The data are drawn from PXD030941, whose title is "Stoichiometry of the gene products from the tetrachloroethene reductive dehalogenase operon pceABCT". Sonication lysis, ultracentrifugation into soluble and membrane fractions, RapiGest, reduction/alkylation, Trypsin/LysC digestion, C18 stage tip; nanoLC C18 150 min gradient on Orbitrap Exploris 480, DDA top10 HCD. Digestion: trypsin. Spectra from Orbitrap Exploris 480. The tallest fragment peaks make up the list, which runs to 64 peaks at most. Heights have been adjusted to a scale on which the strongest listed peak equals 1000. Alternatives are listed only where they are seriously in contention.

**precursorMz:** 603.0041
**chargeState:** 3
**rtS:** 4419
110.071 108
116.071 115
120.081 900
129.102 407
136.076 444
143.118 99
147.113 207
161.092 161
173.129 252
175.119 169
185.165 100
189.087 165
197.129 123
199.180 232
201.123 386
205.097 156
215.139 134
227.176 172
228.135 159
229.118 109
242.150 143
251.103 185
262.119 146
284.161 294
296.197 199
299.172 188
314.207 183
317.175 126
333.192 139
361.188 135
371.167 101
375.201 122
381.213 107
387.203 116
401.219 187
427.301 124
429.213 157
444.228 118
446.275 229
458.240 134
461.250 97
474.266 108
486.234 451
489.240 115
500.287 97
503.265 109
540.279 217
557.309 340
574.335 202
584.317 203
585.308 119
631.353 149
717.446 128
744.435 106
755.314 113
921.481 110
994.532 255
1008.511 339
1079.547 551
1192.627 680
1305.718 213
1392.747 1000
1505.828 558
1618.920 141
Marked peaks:
147.113 → y1
921.481 → y8
1008.511 → y9
1079.547 → y10
540.279 → y10 2+
1192.627 → y11
1305.718 → y12
1392.747 → y13
1505.828 → y14
1618.920 → y15
189.087 → b2
129.102 → y1-H2O
284.161 → b3-H2O
161.092 → a2
296.197 → int(SLL-H2O)
314.207 → int(SLL)
120.081 → imm. F
Match: TSLLSLLASFREPTSGK
Conf.: 99%
Could also be: n/a
Formula: C80H135N21O26 | Calculated monoisotopic mass: 1805.9887 Da | Error: +1.0 ppm | Backbone bonds with an ion: 9 of 16 | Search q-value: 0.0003 | Neutral mass: 1805.990 Da | Order not fixed by the main ion series: T1-S2, F10-G16